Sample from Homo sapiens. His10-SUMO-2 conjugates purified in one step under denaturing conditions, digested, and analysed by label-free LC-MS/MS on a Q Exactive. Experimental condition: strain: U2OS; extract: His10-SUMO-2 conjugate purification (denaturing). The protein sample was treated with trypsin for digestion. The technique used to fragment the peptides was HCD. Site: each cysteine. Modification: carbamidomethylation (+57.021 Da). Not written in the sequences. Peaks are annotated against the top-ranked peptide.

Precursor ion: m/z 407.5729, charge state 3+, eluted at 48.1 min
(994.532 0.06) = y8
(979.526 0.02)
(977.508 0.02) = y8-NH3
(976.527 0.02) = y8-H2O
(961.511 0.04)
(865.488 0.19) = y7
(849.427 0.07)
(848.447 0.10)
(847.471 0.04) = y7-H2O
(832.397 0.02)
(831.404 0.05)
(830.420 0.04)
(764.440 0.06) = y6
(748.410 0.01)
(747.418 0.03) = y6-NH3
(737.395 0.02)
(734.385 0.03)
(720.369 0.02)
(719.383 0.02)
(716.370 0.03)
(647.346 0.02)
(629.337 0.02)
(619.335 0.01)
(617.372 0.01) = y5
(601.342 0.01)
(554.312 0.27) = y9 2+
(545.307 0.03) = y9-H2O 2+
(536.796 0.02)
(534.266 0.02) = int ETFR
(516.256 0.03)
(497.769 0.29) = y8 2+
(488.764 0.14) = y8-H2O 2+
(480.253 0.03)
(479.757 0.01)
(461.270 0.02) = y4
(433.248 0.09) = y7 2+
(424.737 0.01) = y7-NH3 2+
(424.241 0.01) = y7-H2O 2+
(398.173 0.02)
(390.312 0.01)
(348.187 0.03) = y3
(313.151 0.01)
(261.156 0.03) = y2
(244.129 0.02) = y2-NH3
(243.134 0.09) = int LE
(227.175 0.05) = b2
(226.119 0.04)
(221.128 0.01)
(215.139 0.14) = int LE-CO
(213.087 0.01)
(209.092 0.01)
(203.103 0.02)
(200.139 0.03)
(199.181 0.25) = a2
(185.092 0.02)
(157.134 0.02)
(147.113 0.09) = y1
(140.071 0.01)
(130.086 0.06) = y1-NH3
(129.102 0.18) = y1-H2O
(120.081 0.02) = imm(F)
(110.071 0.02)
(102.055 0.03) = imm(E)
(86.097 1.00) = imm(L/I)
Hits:
#1 ILETFRLSNK, probability 0.99
Formula: C55H93N15O16
Explained intensity: 80%
Bond coverage: 9 of 9
Protein: Ubiquitin carboxyl-terminal hydrolase 42 (USP42, Q9H9J4)
Position in protein: 716-725